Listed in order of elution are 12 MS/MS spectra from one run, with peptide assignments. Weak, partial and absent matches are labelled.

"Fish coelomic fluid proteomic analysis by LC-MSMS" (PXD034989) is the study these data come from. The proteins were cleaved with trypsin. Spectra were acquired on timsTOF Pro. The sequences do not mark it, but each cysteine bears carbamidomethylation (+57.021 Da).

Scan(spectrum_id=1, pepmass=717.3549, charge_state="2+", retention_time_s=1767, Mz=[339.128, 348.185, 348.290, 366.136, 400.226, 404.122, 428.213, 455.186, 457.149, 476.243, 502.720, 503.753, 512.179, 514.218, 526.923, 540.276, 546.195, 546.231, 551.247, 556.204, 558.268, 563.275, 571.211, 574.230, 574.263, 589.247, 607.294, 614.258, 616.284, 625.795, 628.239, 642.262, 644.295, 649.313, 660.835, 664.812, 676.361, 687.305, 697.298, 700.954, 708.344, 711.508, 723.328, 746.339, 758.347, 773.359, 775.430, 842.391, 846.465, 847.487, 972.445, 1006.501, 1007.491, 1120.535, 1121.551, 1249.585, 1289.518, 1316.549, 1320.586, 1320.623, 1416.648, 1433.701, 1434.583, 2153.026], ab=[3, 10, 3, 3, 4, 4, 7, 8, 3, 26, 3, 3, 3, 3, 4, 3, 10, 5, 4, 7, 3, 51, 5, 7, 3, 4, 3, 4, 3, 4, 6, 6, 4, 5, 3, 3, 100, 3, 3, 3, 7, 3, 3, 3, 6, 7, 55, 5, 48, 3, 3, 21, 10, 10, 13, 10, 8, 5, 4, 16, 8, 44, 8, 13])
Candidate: IAENCAVLSGASGGK, firm
Matched peaks:
348.185  y4
476.243  y6
563.275  y7
676.361  y8
775.430  y9
846.465  y10
1006.501  y11
503.753  y11^2
1120.535  y12
1249.585  y13
1320.623  y14
428.213  b4
758.347  b7
616.284  y13-18^2
571.211  b5-17
642.262  b6-17
708.344  prec-18^2
1433.701  prec
404.122  int(ENC)

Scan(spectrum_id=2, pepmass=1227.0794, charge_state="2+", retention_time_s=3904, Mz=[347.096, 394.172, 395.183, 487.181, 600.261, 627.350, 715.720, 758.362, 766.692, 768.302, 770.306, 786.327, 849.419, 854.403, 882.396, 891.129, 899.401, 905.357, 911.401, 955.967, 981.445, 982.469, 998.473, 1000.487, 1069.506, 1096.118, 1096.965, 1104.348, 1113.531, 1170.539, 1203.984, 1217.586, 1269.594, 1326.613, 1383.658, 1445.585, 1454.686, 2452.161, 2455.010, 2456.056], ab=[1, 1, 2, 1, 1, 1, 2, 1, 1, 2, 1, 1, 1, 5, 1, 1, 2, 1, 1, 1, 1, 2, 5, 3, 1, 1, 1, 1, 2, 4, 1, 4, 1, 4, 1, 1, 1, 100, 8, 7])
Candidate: EVANEGDALVAGGVSQTPSYLSCK via the M+1 peak, good
Matched peaks:
394.172  y3
854.403  y7
1170.539  y10
1269.594  y11
1326.613  y12
1383.658  y13
1454.686  y14
600.261  b6
786.327  b8
899.401  b9
998.473  b10
1069.506  b11
768.302  b8-18
882.396  b9-17
981.445  b10-17
1217.586  prec-18^2
2452.161  prec

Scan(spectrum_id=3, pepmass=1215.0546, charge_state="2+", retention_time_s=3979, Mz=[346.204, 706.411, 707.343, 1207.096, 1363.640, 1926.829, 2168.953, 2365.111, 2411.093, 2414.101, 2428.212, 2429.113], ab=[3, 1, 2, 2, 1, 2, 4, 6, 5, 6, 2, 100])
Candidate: FIIEGM(ox)EETGSNGLDDM(ox)IVAQK, tentative
Matched peaks:
346.204  y3
1363.640  y13
1926.829  y18
2168.953  y20
707.343  b6
2429.113  prec

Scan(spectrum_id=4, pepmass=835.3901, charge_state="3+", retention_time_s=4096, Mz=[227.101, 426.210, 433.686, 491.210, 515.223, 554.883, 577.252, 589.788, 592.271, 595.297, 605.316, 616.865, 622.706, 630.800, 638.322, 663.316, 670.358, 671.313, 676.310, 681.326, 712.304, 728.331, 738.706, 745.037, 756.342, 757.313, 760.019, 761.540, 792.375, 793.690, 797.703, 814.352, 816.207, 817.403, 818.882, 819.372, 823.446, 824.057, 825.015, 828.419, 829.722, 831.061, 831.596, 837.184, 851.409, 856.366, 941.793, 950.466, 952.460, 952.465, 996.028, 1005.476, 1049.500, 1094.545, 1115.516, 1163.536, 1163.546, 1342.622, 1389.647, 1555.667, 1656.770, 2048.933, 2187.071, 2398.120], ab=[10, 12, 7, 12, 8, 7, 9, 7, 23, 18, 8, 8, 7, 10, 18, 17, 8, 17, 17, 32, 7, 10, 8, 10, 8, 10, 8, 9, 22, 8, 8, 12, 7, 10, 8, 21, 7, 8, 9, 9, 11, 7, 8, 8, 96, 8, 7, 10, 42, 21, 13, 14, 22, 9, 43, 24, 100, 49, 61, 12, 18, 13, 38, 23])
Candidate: GTWIHPEIDNPEYTPDDTIYK, good
Matched peaks:
851.409  y7
426.210  y7^2
952.460  y8
1115.516  y9
671.313  y11^2
728.331  y12^2
595.297  b5
1049.500  b9
1163.546  b10
630.800  b11^2
1389.647  b12
829.722  prec-17^3
227.101  int(PE)
491.210  int(PEYT)

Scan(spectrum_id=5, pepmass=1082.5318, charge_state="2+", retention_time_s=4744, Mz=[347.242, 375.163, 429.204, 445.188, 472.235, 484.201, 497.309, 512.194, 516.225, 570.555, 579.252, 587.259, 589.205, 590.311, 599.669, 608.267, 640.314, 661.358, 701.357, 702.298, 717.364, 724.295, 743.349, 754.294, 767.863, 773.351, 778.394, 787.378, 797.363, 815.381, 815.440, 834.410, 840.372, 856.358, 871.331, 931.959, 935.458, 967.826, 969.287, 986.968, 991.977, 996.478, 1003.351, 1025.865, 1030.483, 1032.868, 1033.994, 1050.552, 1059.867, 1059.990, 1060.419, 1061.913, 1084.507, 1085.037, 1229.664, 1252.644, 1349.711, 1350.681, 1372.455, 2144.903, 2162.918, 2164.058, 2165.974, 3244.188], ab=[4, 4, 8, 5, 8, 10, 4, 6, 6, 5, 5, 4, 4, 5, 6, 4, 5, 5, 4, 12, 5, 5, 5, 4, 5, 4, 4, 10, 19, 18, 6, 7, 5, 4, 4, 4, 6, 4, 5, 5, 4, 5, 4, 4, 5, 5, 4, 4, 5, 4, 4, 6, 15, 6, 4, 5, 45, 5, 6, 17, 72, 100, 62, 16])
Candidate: TAEAVDDIPFGITSDDAVISK, good
Matched peaks:
834.410  y8
935.458  y9
1252.644  y12
1349.711  y13
931.959  y18^2
996.478  y19^2
472.235  b5
587.259  b6
702.298  b7
815.381  b8
797.363  b8-18
787.378  a8

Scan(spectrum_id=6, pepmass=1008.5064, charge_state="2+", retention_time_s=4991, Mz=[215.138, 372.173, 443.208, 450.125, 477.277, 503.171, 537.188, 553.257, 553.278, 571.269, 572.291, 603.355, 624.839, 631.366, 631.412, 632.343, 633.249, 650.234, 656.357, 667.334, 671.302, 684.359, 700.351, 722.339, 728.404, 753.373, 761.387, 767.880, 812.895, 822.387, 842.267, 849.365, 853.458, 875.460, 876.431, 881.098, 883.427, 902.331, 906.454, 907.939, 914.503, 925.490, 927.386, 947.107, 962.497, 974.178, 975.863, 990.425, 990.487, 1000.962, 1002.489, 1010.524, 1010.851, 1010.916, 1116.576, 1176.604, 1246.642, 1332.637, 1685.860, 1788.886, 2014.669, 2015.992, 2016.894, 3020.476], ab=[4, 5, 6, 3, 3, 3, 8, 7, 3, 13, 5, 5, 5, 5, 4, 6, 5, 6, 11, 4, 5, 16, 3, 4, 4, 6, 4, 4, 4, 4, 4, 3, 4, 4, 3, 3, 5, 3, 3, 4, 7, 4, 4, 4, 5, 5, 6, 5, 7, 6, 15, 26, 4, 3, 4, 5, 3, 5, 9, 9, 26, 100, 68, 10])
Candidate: ELEAQLSELQEDLELEK, good
Matched peaks:
631.366  y5
1116.576  y9
1332.637  y11
372.173  b3
443.208  b4
571.269  b5
684.359  b6
553.257  b5-18
667.334  b6-17
753.373  b7-18
215.138  a2
656.357  a6
2015.992  prec

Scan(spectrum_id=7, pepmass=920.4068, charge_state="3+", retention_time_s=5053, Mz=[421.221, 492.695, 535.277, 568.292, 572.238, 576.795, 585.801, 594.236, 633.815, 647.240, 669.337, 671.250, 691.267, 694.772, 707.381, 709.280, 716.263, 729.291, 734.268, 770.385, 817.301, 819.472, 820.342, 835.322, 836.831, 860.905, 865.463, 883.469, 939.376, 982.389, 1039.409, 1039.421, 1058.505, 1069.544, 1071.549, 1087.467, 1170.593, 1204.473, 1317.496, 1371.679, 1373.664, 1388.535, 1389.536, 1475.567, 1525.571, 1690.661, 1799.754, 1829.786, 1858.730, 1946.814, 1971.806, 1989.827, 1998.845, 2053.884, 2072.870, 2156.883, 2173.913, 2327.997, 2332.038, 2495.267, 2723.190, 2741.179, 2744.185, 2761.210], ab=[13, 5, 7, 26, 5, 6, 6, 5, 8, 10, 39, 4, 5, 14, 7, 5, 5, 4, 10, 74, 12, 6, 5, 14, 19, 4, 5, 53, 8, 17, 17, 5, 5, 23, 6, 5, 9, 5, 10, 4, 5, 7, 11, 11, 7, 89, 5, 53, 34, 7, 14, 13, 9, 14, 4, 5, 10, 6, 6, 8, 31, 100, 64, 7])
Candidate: HSDGSYSTFGYDASNTWLTTFVM(ox)R, firm
Matched peaks:
421.221  y3
568.292  y4
669.337  y5
770.385  y6
883.469  y7
1069.544  y8
535.277  y8^2
1170.593  y9
585.801  y9^2
1371.679  y11
860.905  y14^2
647.240  b6
734.268  b7
835.322  b8
982.389  b9
1039.409  b10
1317.496  b12
1388.535  b13
694.772  b13^2
1475.567  b14
1690.661  b16
1989.827  b18
819.472  y7-64
865.463  y7-18
576.795  y9-18^2
633.815  y10-18^2
716.263  b7-18
817.301  b8-18
836.831  b16-18^2
1858.730  b17-18
1971.806  b18-18
2072.870  b19-18
2173.913  b20-18
1389.536  b13 M+1

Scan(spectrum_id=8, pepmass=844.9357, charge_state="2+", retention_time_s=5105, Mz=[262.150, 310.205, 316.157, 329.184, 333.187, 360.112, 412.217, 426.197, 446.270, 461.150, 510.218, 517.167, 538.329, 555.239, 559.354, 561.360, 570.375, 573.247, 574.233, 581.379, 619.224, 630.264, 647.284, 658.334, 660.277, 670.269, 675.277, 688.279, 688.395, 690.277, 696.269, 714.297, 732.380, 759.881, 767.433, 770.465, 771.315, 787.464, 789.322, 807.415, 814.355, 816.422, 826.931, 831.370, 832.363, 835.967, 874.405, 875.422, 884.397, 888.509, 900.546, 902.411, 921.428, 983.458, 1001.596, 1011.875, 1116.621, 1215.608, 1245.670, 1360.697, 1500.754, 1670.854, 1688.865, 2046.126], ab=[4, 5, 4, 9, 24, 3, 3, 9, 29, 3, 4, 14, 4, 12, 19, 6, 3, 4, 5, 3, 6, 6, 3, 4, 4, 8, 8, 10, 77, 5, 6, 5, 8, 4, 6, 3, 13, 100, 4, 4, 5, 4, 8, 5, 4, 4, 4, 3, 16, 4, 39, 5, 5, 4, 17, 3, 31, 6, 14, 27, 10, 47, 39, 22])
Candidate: GLGTDEDTLVEILASR, firm
Matched peaks:
262.150  y2
333.187  y3
446.270  y4
559.354  y5
688.395  y6
787.464  y7
900.546  y8
1001.596  y9
1116.621  y10
1245.670  y11
1360.697  y12
759.881  y14^2
816.422  y15^2
329.184  b4
573.247  b6
688.279  b7
789.322  b8
902.411  b9
316.157  y3-17
1500.754  y14-18
807.415  y15-18^2
426.197  b5-18
555.239  b6-18
670.269  b7-18
771.315  b8-18
884.397  b9-18
983.458  b10-18
660.277  a7
874.405  a9
1688.865  prec
461.150  int(TDED)

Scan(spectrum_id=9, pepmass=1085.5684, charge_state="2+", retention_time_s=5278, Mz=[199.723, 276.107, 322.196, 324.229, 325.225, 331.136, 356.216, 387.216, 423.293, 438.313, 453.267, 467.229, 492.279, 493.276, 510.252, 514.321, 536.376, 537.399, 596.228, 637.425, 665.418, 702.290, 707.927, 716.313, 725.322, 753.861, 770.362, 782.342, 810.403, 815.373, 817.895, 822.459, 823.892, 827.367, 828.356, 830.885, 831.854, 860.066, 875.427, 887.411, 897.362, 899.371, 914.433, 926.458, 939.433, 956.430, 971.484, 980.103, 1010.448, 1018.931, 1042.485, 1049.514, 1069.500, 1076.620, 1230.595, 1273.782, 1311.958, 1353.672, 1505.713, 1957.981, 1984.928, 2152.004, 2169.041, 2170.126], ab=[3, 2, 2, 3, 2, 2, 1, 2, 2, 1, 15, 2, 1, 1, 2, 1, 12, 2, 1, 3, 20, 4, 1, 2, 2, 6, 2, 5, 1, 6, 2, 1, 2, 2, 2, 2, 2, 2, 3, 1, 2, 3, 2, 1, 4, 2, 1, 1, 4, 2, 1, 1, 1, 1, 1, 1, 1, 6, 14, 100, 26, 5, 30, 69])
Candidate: LVPLLEPGDIIIDGGNSEYR, good
Matched peaks:
467.229  y3
725.322  y6
782.342  y7
897.362  y8
1010.448  y9
1505.713  y14
817.895  y15^2
1957.981  y18
423.293  b4
536.376  b5
665.418  b6
1273.782  b12
637.425  a6
2170.126  prec
324.229  int(PLL)
356.216  int(LLE)
453.267  int(PLLE)

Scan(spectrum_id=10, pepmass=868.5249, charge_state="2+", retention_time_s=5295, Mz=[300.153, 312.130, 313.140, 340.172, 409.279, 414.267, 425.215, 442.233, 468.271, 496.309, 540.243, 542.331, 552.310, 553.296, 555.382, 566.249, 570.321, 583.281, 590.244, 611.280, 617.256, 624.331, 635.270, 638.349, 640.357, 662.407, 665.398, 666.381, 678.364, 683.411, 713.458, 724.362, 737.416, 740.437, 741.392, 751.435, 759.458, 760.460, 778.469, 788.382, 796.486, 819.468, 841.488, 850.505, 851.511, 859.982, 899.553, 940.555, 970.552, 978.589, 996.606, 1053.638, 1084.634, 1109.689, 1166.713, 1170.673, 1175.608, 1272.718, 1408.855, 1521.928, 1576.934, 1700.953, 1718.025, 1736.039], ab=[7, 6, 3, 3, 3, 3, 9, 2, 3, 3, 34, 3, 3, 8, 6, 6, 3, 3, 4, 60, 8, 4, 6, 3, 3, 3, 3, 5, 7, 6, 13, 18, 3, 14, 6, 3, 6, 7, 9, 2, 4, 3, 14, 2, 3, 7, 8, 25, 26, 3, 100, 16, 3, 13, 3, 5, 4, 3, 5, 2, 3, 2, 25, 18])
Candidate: QLGTGLLLVTGPLALNR, good
Matched peaks:
740.437  y7
841.488  y8
940.555  y9
1166.713  y11
570.321  b6
683.411  b7
796.486  b8
996.606  b10
1053.638  b11
552.310  b6-18
553.296  b6-17
665.398  b7-18
666.381  b7-17
778.469  b8-18
978.589  b10-18
542.331  a6
1736.039  prec

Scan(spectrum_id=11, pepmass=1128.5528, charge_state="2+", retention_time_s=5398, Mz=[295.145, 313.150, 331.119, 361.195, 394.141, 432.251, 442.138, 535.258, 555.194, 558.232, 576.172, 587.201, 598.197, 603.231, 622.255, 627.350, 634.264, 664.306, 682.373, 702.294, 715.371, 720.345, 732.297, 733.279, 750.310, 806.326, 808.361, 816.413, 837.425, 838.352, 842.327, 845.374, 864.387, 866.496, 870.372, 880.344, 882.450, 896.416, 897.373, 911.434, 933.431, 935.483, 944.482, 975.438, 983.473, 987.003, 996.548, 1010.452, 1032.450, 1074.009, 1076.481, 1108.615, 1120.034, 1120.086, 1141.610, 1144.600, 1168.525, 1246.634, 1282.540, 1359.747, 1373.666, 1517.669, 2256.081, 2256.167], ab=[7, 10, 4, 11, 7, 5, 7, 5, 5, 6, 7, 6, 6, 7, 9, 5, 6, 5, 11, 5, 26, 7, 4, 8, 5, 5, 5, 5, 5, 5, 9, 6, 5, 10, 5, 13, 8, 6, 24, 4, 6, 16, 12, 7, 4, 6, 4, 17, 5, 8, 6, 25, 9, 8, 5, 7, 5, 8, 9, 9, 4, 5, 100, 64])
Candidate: DTNGSQFFITTVQTPWLDGK via the M+1 peak, good
Matched peaks:
432.251  y4
715.371  y6
816.413  y7
944.482  y8
1144.600  y10
331.119  b3
603.231  b6
750.310  b7
897.373  b8
1010.452  b9
882.450  y15-17^2
732.297  b7-18
733.279  b7-17
880.344  b8-17

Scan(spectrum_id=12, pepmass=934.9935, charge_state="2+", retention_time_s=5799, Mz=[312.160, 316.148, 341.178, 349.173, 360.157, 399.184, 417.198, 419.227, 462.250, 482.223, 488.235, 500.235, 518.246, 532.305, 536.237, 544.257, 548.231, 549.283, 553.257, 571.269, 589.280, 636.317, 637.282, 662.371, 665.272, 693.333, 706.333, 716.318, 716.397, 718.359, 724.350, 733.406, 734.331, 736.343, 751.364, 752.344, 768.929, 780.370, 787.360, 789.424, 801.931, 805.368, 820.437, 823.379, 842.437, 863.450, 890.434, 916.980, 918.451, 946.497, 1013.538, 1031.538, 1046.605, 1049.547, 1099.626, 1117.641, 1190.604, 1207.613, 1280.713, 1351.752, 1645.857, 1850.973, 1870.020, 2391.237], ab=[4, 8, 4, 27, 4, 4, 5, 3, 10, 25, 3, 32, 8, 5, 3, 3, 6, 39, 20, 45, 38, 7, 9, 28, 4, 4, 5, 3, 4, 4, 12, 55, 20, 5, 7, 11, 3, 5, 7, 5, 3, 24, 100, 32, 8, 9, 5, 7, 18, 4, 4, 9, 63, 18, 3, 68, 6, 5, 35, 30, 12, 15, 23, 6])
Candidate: SVETTAYALLSALSLSDK, firm
Matched peaks:
349.173  y3
462.250  y4
549.283  y5
662.371  y6
733.406  y7
820.437  y8
1046.605  y10
1117.641  y11
1280.713  y12
1351.752  y13
316.148  b3
417.198  b4
518.246  b5
589.280  b6
752.344  b7
823.379  b8
1049.547  b10
1207.613  b12
1099.626  y11-18
399.184  b4-18
500.235  b5-18
571.269  b6-18
734.331  b7-18
805.368  b8-18
918.451  b9-18
1031.538  b10-18
724.350  a7
419.227  int(AYAL)